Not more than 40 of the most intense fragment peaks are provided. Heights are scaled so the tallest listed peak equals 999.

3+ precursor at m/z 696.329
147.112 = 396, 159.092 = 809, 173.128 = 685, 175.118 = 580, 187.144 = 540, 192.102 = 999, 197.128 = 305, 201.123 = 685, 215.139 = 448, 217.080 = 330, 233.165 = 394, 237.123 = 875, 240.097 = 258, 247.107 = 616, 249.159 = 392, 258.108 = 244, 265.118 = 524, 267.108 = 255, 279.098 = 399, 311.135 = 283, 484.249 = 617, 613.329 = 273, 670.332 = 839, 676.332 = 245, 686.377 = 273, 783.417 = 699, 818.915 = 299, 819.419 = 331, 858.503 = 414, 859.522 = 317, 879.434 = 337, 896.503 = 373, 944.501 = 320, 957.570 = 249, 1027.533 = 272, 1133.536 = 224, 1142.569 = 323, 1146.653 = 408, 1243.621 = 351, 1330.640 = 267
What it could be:
  YTIYDTSTDMLLWHEAK, probability 99%
Modifications: none; Monoisotopic mass: 2085.9717 Da; Explained intensity: 57%; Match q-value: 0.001; Species: Rattus norvegicus; Measured neutral mass: 2085.965 Da; Stretches of unproven order: Y1-T2, I3-T6, H14-A16
Interpreted peaks: 237.123 is a2 | 670.332 is y5 | 159.092 is imm. W | 783.417 is y6 | 201.123 is y2-NH3 | 484.249 is y4 | 247.107 is b2-H2O | 187.144 is int. TI-CO | 265.118 is b2 | 215.139 is int. TI | 279.098 is int. YD | 147.112 is y1 | 896.503 is y7 | 1243.621 is y10 | 217.080 is int. DT | 1142.569 is y9 | 197.128 is int. TI-H2O | 1027.533 is y8 | 1330.640 is y11 | 267.108 is int. HE

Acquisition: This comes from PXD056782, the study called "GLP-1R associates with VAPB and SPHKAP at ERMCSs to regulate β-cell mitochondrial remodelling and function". Origin (species): Rattus norvegicus. Sample conditions: material: beta cell line (insulinoma cells); extract: anti-FLAG co-immunoprecipitate, on-bead tryptic digest. Proteins were digested with trypsin. Data were collected with HCD fragmentation on Q Exactive.